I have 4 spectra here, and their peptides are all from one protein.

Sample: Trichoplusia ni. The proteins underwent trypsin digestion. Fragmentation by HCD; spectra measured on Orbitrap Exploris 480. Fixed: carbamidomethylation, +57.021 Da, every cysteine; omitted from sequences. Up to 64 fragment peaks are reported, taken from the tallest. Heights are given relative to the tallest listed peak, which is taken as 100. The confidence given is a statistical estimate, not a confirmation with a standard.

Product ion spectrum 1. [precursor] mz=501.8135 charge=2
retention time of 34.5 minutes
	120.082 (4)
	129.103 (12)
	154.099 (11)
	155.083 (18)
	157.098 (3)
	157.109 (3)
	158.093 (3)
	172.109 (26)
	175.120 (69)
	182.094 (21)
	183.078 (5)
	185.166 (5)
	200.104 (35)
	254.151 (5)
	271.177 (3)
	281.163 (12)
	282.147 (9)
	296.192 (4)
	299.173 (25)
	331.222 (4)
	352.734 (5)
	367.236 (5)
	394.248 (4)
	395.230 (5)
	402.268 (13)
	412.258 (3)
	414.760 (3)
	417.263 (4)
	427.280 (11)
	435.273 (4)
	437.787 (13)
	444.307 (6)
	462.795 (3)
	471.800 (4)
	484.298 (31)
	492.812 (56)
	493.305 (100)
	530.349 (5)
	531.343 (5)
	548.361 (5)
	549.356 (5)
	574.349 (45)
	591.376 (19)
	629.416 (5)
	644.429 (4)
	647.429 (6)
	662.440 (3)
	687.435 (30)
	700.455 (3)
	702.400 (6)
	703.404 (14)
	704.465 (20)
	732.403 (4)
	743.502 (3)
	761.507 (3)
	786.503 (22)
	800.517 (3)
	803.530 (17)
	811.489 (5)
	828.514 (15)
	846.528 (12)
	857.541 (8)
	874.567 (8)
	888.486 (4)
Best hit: QAVIFLRR [99%]
What each peak is: 175.120 (y1); 331.222 (y2); 444.307 (y3); 591.376 (y4); 296.192 (y4++); 704.465 (y5); 352.734 (y5++); 803.530 (y6); 402.268 (y6++); 874.567 (y7); 437.787 (y7++); 200.104 (b2); 299.173 (b3); 412.258 (b4); 828.514 (b7); 414.760 (b7++); 157.109 (y1-H2O); 158.093 (y1-NH3); 427.280 (y3-NH3); 574.349 (y4-NH3); 687.435 (y5-NH3); 786.503 (y6-NH3); 857.541 (y7-NH3); 182.094 (b2-H2O); 183.078 (b2-NH3); 281.163 (b3-H2O); 282.147 (b3-NH3); 394.248 (b4-H2O); 395.230 (b4-NH3); 811.489 (b7-NH3); 172.109 (a2); 271.177 (a3); 800.517 (a7); 492.812 (parent-H2O++); 493.305 (parent-NH3++); 417.263 (internal FLR); 530.349 (internal IFLR); 120.082 (imm. F)

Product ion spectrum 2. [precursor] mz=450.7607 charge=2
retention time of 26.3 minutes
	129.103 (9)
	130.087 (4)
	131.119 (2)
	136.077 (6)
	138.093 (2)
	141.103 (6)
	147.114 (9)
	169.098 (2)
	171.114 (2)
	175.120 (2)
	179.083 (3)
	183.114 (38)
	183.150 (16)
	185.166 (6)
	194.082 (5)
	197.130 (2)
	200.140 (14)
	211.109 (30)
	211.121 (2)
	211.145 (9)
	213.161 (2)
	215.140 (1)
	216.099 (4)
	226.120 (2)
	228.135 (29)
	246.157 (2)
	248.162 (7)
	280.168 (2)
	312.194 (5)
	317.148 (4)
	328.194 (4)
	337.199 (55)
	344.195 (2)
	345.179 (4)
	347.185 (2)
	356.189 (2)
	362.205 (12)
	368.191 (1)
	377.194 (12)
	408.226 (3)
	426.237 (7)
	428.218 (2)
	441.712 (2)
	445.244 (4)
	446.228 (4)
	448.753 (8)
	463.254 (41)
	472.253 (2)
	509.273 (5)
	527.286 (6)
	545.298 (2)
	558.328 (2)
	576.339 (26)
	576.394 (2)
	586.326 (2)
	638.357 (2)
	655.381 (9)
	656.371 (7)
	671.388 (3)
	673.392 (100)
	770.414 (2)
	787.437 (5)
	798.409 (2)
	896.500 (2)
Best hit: LNPLTNTK [99%]
What each peak is: 147.114 (y1); 248.162 (y2); 362.205 (y3); 463.254 (y4); 576.339 (y5); 673.392 (y6); 337.199 (y6++); 787.437 (y7); 228.135 (b2); 129.103 (y1-H2O); 130.087 (y1-NH3); 344.195 (y3-H2O); 345.179 (y3-NH3); 445.244 (y4-H2O); 446.228 (y4-NH3); 558.328 (y5-H2O); 655.381 (y6-H2O); 656.371 (y6-NH3); 328.194 (y6-H2O++); 770.414 (y7-NH3); 211.109 (b2-NH3); 200.140 (a2); 183.150 (internal PL-CO); 197.130 (internal LT-H2O); 211.145 (internal PL); 215.140 (internal LT); 216.099 (internal TN); 312.194 (internal PLT); 317.148 (internal TNT); 426.237 (internal NPLT); 527.286 (internal PLTNT)

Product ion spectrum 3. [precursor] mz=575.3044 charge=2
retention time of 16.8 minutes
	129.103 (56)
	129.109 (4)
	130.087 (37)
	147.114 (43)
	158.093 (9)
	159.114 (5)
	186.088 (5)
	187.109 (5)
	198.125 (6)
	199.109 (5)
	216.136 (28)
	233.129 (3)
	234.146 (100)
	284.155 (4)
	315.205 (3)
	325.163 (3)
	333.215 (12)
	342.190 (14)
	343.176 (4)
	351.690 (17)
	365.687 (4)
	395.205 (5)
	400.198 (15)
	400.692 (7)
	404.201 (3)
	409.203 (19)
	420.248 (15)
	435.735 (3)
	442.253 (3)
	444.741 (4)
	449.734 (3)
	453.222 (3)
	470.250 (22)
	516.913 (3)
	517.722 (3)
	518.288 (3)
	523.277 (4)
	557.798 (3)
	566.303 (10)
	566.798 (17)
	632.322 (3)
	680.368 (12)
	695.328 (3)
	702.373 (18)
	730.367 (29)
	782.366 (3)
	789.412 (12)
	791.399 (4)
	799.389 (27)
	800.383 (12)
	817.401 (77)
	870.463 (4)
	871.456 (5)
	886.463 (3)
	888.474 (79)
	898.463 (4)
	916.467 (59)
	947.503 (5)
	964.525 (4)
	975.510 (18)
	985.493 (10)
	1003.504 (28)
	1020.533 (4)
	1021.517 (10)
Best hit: NARQPYSVSK [99%]
What each peak is: 147.114 (y1); 234.146 (y2); 333.215 (y3); 420.248 (y4); 680.368 (y6); 964.525 (y8); 518.288 (y9++); 186.088 (b2); 342.190 (b3); 470.250 (b4); 284.155 (b5++); 730.367 (b6); 365.687 (b6++); 817.401 (b7); 409.203 (b7++); 916.467 (b8); 1003.504 (b9); 129.103 (y1-H2O); 130.087 (y1-NH3); 216.136 (y2-H2O); 315.205 (y3-H2O); 791.399 (y7-NH3); 947.503 (y8-NH3); 325.163 (b3-NH3); 453.222 (b4-NH3); 799.389 (b7-H2O); 400.198 (b7-H2O++); 400.692 (b7-NH3++); 898.463 (b8-H2O); 449.734 (b8-H2O++); 985.493 (b9-H2O); 158.093 (a2); 442.253 (a4); 702.373 (a6); 888.474 (a8); 975.510 (a9); 566.303 (parent-H2O++); 566.798 (parent-NH3++); 159.114 (internal SV-CO); 187.109 (internal SV)

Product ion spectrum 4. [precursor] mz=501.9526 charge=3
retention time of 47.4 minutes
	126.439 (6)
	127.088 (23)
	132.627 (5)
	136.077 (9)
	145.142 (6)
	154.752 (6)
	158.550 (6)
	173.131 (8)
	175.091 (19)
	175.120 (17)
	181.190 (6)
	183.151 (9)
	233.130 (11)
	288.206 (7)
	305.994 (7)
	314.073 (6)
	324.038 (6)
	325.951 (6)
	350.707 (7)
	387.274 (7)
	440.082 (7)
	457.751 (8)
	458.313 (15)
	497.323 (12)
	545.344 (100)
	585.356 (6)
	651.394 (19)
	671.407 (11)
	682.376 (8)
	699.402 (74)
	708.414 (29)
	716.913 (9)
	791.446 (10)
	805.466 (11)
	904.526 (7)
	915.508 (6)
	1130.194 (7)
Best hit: AMLRLNPYSAVLR [99%]
What each peak is: 175.120 (y1); 288.206 (y2); 387.274 (y3); 458.313 (y4); 545.344 (y5); 708.414 (y6); 805.466 (y7); 651.394 (y11++); 716.913 (y12++); 585.356 (b5); 699.402 (b6); 682.376 (b6-NH3); 175.091 (a2); 671.407 (a6); 497.323 (internal LRLN); 136.077 (imm. Y)

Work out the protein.
60S ribosomal protein L4 (LOC113508986, A0A7E5X5U8).

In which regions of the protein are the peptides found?
NARQPYSVSK (50-59), QAVIFLRR (169-176), LNPLTNTK (319-326), AMLRLNPYSAVLR (327-339).

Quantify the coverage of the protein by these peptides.
39 of 435 residues covered (9%).